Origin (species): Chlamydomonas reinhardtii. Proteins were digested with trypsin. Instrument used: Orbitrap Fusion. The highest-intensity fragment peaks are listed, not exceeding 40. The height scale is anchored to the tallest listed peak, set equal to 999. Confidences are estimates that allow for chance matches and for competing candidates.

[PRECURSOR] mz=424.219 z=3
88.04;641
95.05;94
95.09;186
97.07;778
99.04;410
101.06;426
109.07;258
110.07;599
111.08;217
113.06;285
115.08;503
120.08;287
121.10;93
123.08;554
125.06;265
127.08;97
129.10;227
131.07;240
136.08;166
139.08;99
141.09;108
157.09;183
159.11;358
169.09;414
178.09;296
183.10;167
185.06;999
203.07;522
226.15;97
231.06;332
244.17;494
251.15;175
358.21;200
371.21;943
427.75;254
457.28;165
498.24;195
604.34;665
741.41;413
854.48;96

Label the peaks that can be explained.
y2 244.17
y3 358.21
y4 457.28
y5 604.34
y6 741.41
y6^2 371.21
y7^2 427.75
b2 231.06
y1-H2O 129.10
y2-H2O 226.15
a1 88.04
a2 203.07
internal IH 251.15
imm(H) 110.07
imm(F) 120.08

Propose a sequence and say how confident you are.
#1 DDSVIHFVNPK | 0.99

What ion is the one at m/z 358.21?
The ion at m/z 358.21 is y3, corresponding to the last 3 residues (NPK), charge 1+.